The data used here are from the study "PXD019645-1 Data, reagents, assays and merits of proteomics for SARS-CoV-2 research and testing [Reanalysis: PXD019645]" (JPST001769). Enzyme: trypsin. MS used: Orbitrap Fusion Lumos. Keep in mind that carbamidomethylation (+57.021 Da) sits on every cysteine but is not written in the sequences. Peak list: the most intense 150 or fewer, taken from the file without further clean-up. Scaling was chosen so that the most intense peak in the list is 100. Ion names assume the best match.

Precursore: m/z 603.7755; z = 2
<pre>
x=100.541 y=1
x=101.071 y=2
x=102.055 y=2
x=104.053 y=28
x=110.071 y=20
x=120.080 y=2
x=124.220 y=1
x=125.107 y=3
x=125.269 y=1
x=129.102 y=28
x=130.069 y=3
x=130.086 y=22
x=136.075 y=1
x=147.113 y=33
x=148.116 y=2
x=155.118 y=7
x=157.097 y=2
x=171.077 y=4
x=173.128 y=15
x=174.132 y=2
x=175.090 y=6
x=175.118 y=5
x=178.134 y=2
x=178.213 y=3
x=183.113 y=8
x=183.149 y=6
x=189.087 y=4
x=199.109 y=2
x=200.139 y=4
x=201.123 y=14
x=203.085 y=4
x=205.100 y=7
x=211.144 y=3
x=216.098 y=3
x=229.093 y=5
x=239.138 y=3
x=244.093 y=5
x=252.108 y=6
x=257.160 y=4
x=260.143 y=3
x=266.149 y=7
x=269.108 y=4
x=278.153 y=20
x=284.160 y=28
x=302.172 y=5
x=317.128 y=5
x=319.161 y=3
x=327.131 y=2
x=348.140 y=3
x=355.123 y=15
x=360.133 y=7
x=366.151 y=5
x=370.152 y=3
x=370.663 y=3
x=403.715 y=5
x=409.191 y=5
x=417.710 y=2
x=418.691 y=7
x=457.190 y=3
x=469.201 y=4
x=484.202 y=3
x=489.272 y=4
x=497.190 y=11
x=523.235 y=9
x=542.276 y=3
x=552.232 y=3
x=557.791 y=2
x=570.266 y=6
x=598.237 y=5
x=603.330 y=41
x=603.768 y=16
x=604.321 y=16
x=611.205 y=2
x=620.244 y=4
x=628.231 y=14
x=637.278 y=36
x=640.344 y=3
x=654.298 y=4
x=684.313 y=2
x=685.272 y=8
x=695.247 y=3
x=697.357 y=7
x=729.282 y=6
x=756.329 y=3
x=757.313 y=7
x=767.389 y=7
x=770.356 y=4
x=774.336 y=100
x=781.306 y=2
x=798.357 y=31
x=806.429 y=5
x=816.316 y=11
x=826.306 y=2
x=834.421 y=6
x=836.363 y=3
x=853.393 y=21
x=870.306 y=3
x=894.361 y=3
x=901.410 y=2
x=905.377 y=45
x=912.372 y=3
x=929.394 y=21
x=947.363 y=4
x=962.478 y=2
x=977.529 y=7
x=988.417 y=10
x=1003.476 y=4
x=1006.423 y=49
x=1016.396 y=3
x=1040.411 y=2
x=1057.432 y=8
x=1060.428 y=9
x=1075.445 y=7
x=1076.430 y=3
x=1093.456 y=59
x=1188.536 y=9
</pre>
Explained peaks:
147.113,y1
278.153,y2
409.191,y3
523.235,y4
637.278,y5
774.336,y6
905.377,y7
1006.423,y8
1093.456,y9
201.123,b2
302.172,b3
570.266,b5
684.313,b6
798.357,b7
929.394,b8
1060.428,b9
129.102,y1-H2O
130.086,y1-NH3
260.143,y2-H2O
757.313,y6-NH3
988.417,y8-H2O
1075.445,y9-H2O
1076.430,y9-NH3
183.113,b2-H2O
284.160,b3-H2O
912.372,b8-NH3
173.128,a2
542.276,a5
770.356,a7
171.077,int. ST-H2O
189.087,int. ST
229.093,int. NN
252.108,int. HN
269.108,int. MH
360.133,int. NNM
366.151,int. HNN
370.152,int. TMH
497.190,int. MHNN
104.053,imm M
110.071,imm H
148.116,y1 isotope
174.132,a2 isotope
Candidate: LSTMHNNMMK
Posterior probability: 99%
Mods: none; Chemical formula: C48H83N15O15S3; Monoisotopic mass: 1205.5355 Da; Precursor error: +0.8 ppm; Share of listed intensity explained: 64%; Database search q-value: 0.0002